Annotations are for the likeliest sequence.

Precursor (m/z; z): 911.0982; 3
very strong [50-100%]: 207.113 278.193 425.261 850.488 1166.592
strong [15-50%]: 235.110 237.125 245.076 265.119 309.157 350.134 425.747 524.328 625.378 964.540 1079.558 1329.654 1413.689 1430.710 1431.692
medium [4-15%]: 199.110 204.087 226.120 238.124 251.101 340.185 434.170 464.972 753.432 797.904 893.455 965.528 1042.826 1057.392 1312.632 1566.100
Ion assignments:
* 850.488 = y7+
* 425.261 = y3+
* 207.113 = a2+
* 278.193 = y2+
* 1166.592 = y10+
* 625.378 = y5+
* 1430.710 = y12+
* 1079.558 = y9+
* 964.540 = y8+
* 425.747 = y7++
* 1329.654 = y11+
* 265.119 = int. TY
* 350.134 = b3+
* 524.328 = y4+
* 237.125 = int. TY-CO
* 1413.689 = y12-NH3+
* 245.076 = int. DE
* 235.110 = b2+
* 1057.392 = b9-H2O+
* 251.101 = int. YS
* 753.432 = y6+
* 434.170 = int. NGFD
* 1312.632 = y11-NH3+
* 226.120 = int. PQ
Best match: SFDENGFDYLLTYSDNPQTVFPR[+6.0201] - 99%
Formula: C118[13C]6H173N29O41
Theoretical neutral mass: 2730.2545 Da
Mass error: +6.7 ppm
Intensity explained: 85%
Bond coverage: 13 of 22
Protein: StAR-related lipid transfer protein 7, mitochondrial (STARD7, Q9NQZ5)
Protein positions: 278-300
Taxon: Homo sapiens
Precursor neutral mass: 2730.273 Da

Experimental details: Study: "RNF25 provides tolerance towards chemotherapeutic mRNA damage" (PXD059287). The sample was prepared from Homo sapiens. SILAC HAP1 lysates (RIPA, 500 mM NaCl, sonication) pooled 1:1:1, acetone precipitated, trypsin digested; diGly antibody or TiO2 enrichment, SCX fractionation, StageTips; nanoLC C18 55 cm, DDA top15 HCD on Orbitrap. Experimental condition: strain: HAP1; material: cells; dose: 5 µM; time: 4 hours; extract: diGly (ubiquitin remnant) peptide enrichment. Digested with trypsin. Spectra from Q Exactive Plus, fragmentation method HCD.